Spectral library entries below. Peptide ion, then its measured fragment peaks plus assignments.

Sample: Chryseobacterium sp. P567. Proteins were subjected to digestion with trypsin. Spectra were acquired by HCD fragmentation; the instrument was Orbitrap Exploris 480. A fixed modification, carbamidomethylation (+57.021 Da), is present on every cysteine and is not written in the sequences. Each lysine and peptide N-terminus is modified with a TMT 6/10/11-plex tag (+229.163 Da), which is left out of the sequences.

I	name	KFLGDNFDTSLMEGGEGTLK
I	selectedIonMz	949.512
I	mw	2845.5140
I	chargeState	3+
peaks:
1. 120.081; 8 (imm F)
2. 187.071; 5 (internal-EG)
3. 202.078; 72
4. 217.137; 6
5. 230.170; 43 (cleaved tag)
6. 261.090; 5 (internal-ME)
7. 353.753; 5
8. 376.275; 61 (y1)
9. 424.295; 9 (b3++)
10. 461.318; 5
11. 489.360; 31 (y2)
12. 510.318; 68 (b5++)
13. 567.339; 28 (b6++)
14. 587.427; 14 (b1)
15. 590.406; 14 (y3)
16. 626.876; 12
17. 640.874; 15 (b7++)
18. 647.428; 58 (y4)
19. 689.878; 7 (b8-NH3++)
20. 697.887; 6
21. 698.386; 100 (b8++)
22. 726.901; 10
23. 734.499; 5 (b2)
24. 734.913; 7
25. 739.906; 14 (b9-H2O++)
26. 748.909; 44 (b9++)
27. 758.460; 6 (y5-H2O)
28. 761.412; 7
29. 761.909; 9
30. 769.922; 5
31. 770.414; 9
32. 774.416; 20
33. 774.915; 21
34. 776.471; 15 (y5)
35. 778.425; 14
36. 783.420; 78 (b10-H2O++)
37. 792.425; 71 (b10++)
38. 833.492; 31 (y6)
39. 834.970; 15
40. 836.444; 8
41. 839.963; 32 (b11-H2O++)
42. 840.463; 40 (b11-NH3++)
43. 847.579; 6 (b3)
44. 848.968; 29 (b11++)
45. 872.501; 7 (y7-H2O)
46. 890.513; 81 (y7)
47. 914.483; 13 (b12++)
48. 927.912; 5
49. 943.844; 9 (precursor-NH3+++)
50. 979.009; 15 (b13++)
51. 1001.546; 12 (y8-H2O)
52. 1019.543; 50
53. 1036.025; 5 (b15++)
54. 1133.677; 5 (b6)
55. 1150.597; 43 (y9)
56. 1263.684; 11 (y10)
57. 1336.689; 6
58. 1345.199; 5
59. 1350.706; 8 (y11)
60. 1395.757; 11 (b8)
61. 1451.760; 8 (y12)
62. 1452.764; 8 (y12 isotope)
63. 1566.796; 7 (y13)
64. 1583.853; 5 (b10)
END
Confidence: near certain

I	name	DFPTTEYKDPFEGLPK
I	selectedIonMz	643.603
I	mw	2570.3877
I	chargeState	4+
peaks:
1. 116.071; 2
2. 120.081; 6 (imm F)
3. 136.076; 8 (imm Y)
4. 143.118; 2
5. 187.071; 2 (internal-EG)
6. 202.078; 3
7. 213.087; 2 (internal-DP)
8. 217.134; 7 (internal-FP-CO)
9. 230.170; 16 (cleaved tag)
10. 231.097; 1 (internal-TE)
11. 237.168; 29 (y2++)
12. 245.128; 4 (internal-FP)
13. 316.204; 1
14. 322.684; 2
15. 330.270; 1
16. 334.140; 2 (internal-FEG)
17. 336.681; 2
18. 345.197; 10 (b1)
19. 360.155; 1 (internal-DPF)
20. 374.171; 3 (internal-PFE)
21. 376.276; 20 (y1)
22. 378.200; 5
23. 386.261; 1
24. 387.205; 2
25. 431.192; 3 (internal-PFEG)
26. 442.720; 1
27. 464.271; 4 (a2)
28. 472.326; 3
29. 473.297; 5
30. 473.328; 100 (y2)
31. 492.265; 20 (b2)
32. 507.266; 4
33. 513.269; 2
34. 636.356; 6 (internal-YKD)
35. 672.355; 5 (b4-H2O)
36. 690.366; 6 (b4)
37. 706.895; 4
38. 711.888; 2 (b8-H2O++)
39. 720.892; 13 (b8++)
40. 742.414; 1
41. 747.387; 3
42. 760.395; 2
43. 765.398; 3 (internal-EYKD)
44. 769.400; 5 (b9-H2O++)
45. 772.475; 2 (y5)
46. 773.403; 4 (b5-H2O)
47. 777.904; 1
48. 778.405; 45 (b9++)
49. 791.413; 4 (b5)
50. 846.453; 1
51. 866.448; 2
52. 886.468; 4
53. 900.465; 5 (b11++)
54. 903.474; 1
55. 920.455; 6 (b6)
56. 950.989; 2
57. 964.987; 7 (b12++)
58. 979.501; 1
59. 993.497; 19 (b13++)
60. 1036.042; 1
61. 1036.544; 2
62. 1064.546; 2
63. 1066.542; 2
64. 1398.680; 2
END
Confidence: near certain

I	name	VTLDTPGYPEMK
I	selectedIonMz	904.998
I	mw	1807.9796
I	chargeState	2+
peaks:
1. 136.075; 6 (imm Y)
2. 173.149; 8
3. 175.119; 14
4. 175.156; 6
5. 202.078; 39
6. 227.103; 4 (internal-PE)
7. 230.170; 97 (cleaved tag)
8. 286.152; 5
9. 301.244; 24 (a1)
10. 303.178; 15
11. 315.259; 5
12. 329.238; 44 (b1)
13. 343.254; 6
14. 376.276; 43 (y1)
15. 386.261; 5
16. 402.292; 4 (a2)
17. 430.286; 26 (b2)
18. 503.257; 26
19. 507.316; 28 (y2)
20. 515.376; 5 (a3)
21. 523.346; 6
22. 533.352; 6
23. 533.854; 7
24. 543.370; 14 (b3)
25. 565.353; 4
26. 565.855; 6
27. 572.397; 4
28. 658.397; 100 (b4)
29. 715.419; 6
30. 731.450; 8 (a5)
31. 732.424; 4
32. 733.411; 93 (y4)
33. 741.437; 4 (b5-H2O)
34. 759.444; 37 (b5)
35. 798.491; 5
36. 834.469; 6
37. 861.468; 4
38. 862.468; 13
39. 872.468; 4
40. 872.968; 21
41. 882.987; 10
42. 887.420; 5
43. 895.988; 15 (precursor-H2O++)
44. 896.975; 5
45. 913.519; 15 (b7)
46. 952.477; 5
47. 953.494; 12 (y6)
48. 1048.590; 14 (a8)
49. 1050.548; 60 (y7)
50. 1076.582; 23 (b8)
51. 1107.572; 5
52. 1133.583; 4 (y8-H2O)
53. 1151.596; 34 (y8)
54. 1266.621; 13 (y9)
55. 1302.674; 6 (b10)
56. 1379.712; 7 (y10)
57. 1433.719; 4 (b11)
58. 1435.672; 6
59. 1480.756; 16 (y11)
60. 1636.848; 5
61. 1650.834; 4
62. 1651.826; 6
63. 1652.852; 17
64. 1653.865; 20
END
Confidence: near certain

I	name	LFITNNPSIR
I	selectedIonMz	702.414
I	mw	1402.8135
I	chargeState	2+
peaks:
1. 136.076; 4
2. 138.747; 4
3. 138.858; 4
4. 157.097; 4 (internal-PS-CO)
5. 158.092; 8 (y1-NH3)
6. 173.150; 9
7. 175.119; 50 (y1)
8. 175.156; 4
9. 185.092; 6 (internal-PS)
10. 186.153; 8
11. 202.078; 15
12. 230.170; 100 (cleaved tag)
13. 271.176; 9 (y2-NH3)
14. 288.203; 5 (y2)
15. 315.259; 38 (a1)
16. 331.218; 6
17. 343.254; 52 (b1)
18. 359.213; 21
19. 376.277; 4
20. 444.302; 7
21. 455.261; 24 (y4-NH3)
22. 462.328; 8 (a2)
23. 466.774; 5
24. 472.292; 35 (y4)
25. 490.323; 45 (b2)
26. 529.314; 7
27. 541.301; 4
28. 545.349; 5
29. 550.302; 4
30. 555.335; 8
31. 569.303; 11 (y5-NH3)
32. 573.344; 41
33. 575.411; 6 (a3)
34. 586.331; 6 (y5)
35. 603.407; 28 (b3)
36. 658.359; 5
37. 674.392; 37
38. 680.401; 9
39. 683.345; 4 (y6-NH3)
40. 684.377; 12
41. 693.409; 12 (precursor-H2O++)
42. 700.368; 10 (y6)
43. 704.453; 16 (b4)
44. 801.419; 30 (y7)
45. 818.496; 27 (b5)
46. 835.524; 5
47. 887.521; 4
48. 904.545; 10 (a6)
49. 914.504; 27 (y8)
50. 932.539; 42 (b6)
51. 1061.573; 78 (y9)
52. 1098.619; 5 (b8-H2O)
53. 1099.602; 5 (b8-NH3)
54. 1103.554; 5
55. 1116.624; 11 (b8)
56. 1174.659; 24
57. 1229.693; 5
58. 1230.682; 6
59. 1231.681; 10
60. 1245.696; 5
61. 1246.707; 10
62. 1247.697; 45
63. 1248.704; 92
64. 1249.703; 92
END
Confidence: near certain

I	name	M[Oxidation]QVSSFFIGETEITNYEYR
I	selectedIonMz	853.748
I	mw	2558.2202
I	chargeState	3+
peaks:
1. 110.071; 5
2. 120.080; 100 (imm F)
3. 136.075; 10 (imm Y)
4. 171.113; 4 (internal-IG)
5. 175.119; 14 (y1)
6. 187.071; 6 (internal-GE)
7. 202.077; 53
8. 213.086; 7 (internal-ET-H2O)
9. 230.170; 13 (cleaved tag)
10. 231.097; 6 (internal-ET)
11. 233.164; 5
12. 270.108; 7 (internal-GET-H2O)
13. 288.118; 3 (internal-GET)
14. 288.672; 10
15. 302.669; 7
16. 304.161; 3
17. 321.155; 3 (y2-NH3)
18. 338.182; 20 (y2)
19. 345.196; 9
20. 371.690; 4
21. 376.275; 7
22. 380.695; 7
23. 399.151; 3
24. 454.231; 8
25. 458.281; 3
26. 467.225; 5 (y3)
27. 473.327; 5
28. 505.266; 5 (b2)
29. 509.302; 4
30. 540.335; 4 (b3-CH4SO)
31. 604.331; 12 (b3)
32. 627.363; 3 (b4-CH4SO)
33. 630.285; 6 (y4)
34. 673.354; 3 (b4-H2O)
35. 691.363; 8 (b4)
36. 714.399; 6 (b5-CH4SO)
37. 744.329; 11 (y5)
38. 760.384; 21 (b5-H2O)
39. 771.855; 5
40. 778.393; 20 (b5)
41. 780.364; 8
42. 821.905; 15
43. 833.469; 4
44. 843.456; 3
45. 845.374; 32 (y6)
46. 861.462; 10 (b6-CH4SO)
47. 897.464; 7 (a6)
48. 907.450; 9 (b6-H2O)
49. 925.462; 42 (b6)
50. 958.460; 22 (y7)
51. 980.535; 4
52. 1008.530; 15 (b7-CH4SO)
53. 1072.530; 34 (b7)
54. 1087.501; 13 (y8)
55. 1121.617; 5 (b8-CH4SO)
56. 1185.614; 7 (b8)
57. 1188.549; 16 (y9)
58. 1249.524; 6
59. 1317.589; 5 (y10)
60. 1356.611; 5 (y11-H2O)
61. 1362.602; 4
62. 1374.614; 24 (y11)
63. 1487.691; 4 (y12)
64. 1551.687; 4
END
Confidence: near certain